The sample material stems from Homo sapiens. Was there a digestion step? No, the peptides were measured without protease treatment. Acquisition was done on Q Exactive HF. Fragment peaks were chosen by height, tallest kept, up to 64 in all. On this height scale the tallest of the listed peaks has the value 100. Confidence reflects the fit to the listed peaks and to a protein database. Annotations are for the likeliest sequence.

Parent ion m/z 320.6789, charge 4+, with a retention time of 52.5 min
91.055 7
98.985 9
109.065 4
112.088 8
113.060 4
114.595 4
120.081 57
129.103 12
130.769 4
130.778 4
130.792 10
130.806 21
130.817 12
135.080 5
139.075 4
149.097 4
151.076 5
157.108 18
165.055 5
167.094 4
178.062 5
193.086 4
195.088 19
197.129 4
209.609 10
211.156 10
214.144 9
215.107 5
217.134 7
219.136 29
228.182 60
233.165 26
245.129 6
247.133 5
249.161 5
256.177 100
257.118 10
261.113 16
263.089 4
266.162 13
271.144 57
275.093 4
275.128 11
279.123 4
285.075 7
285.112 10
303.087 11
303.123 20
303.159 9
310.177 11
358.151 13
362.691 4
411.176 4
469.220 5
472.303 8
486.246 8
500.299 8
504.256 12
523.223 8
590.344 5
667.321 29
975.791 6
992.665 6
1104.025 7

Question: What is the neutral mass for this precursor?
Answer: Neutral mass = 4 × (m/z − 1.00728) = 1278.686 Da.

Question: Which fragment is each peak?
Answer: 112.09 is immonium R-NH3 | 120.08 is immonium F | 228.18 is a2 | 256.18 is b2 | 310.18 is y2 | 358.15 is YGH internal | 472.30 is a4 | 486.25 is y4-H2O | 500.30 is b4 | 504.26 is y4 | 667.32 is y5

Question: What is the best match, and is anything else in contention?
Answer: {"RVPFIYGHKY": 0.99}

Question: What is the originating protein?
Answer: Very-long-chain enoyl-CoA reductase (TECR, Q9NZ01), residues 108 to 117.

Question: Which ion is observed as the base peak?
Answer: The peak at m/z 256.177 comes from b2, that is, the first 2 residues (RV), charge 1+.